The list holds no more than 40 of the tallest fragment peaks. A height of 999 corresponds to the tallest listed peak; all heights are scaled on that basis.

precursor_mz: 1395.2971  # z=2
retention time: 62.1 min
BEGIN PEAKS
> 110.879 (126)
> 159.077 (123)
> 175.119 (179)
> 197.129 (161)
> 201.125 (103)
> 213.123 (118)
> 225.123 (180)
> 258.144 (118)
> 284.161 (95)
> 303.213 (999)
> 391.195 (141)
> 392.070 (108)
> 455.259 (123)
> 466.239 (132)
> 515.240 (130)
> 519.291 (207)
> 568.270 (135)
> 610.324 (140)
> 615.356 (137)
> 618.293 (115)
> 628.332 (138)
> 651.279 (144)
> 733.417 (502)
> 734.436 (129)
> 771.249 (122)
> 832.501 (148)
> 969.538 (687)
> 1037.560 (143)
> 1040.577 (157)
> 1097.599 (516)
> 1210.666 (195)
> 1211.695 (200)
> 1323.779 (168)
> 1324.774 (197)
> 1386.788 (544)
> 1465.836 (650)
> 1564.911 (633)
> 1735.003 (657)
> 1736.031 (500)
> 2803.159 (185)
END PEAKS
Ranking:
1. SAVELGAGTGLVGIVAALLGAHVTITDRK: 0.99
Modified residues: none
Formula: C123H213N35O38
Calculated mass: 2788.5811 Da
Intensity explained: 68%
Bond coverage: 14 of 28
Protein match: Protein N-lysine methyltransferase METTL21A (METTL21A, Q8WXB1)
Protein positions: 68-96
Taxon: Homo sapiens
Neutral mass: 2788.580 Da
Order taken from the database: S1-A2, E4-A7, G8-V12, G13-I14, T24-I25, T26-D27, R28-K29
Annotated peaks:
303.213	y2
969.538	y8
1735.003	y17
1465.836	y14
1564.911	y15
1386.788	precursor-NH3²⁺
1097.599	y10
733.417	y6
519.291	y4
1324.774	y12 M+1
1323.779	y12
1040.577	y9
832.501	y7
1037.560	b12-H2O
610.324	b7-H2O
628.332	b7
615.356	y5-NH3
159.077	b2
258.144	b3
201.125	int(VT)

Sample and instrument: Source species: Homo sapiens. The peptides result from digestion with trypsin. Precursors were fragmented using HCD.